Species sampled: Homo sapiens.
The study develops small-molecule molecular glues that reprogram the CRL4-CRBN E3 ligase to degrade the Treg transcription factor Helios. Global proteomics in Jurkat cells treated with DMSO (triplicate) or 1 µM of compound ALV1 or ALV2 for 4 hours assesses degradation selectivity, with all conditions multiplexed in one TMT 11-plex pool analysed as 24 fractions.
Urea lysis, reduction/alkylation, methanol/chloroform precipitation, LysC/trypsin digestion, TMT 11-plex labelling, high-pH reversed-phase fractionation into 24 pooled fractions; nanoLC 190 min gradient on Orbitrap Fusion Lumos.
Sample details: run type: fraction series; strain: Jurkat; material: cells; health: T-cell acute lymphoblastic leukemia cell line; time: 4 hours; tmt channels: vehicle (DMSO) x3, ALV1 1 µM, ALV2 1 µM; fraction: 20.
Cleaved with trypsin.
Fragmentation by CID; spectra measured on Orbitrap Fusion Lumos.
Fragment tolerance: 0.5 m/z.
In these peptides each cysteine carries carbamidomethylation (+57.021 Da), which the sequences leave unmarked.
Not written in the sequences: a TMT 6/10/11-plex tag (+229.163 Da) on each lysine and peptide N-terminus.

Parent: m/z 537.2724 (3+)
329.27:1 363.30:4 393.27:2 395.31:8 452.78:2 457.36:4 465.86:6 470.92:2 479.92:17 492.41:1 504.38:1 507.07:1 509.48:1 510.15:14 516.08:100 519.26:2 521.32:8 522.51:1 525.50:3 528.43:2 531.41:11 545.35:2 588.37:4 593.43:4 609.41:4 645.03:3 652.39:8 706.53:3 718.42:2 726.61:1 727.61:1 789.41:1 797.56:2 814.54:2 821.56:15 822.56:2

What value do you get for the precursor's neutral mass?
(m/z − 1.00728) × 3 = 1608.795 Da.

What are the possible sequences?
#1 YSLLDHMQAM[Oxidation]R | secure, 99%

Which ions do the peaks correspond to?
y4+: 521.32
y5+: 652.39
y6+: 789.41
y6++: 395.31
b3+: 593.43
b4+: 706.53
b5+: 821.56
b6++: 479.92
b9++: 645.03
b10++: 718.42
prec-H2O+++: 531.41
y4+ isotope: 522.51
b5+ isotope: 822.56

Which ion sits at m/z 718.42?
The peak at m/z 718.42 belongs to b10++, i.e. the first 10 residues (YSLLDHMQAM), charge 2+.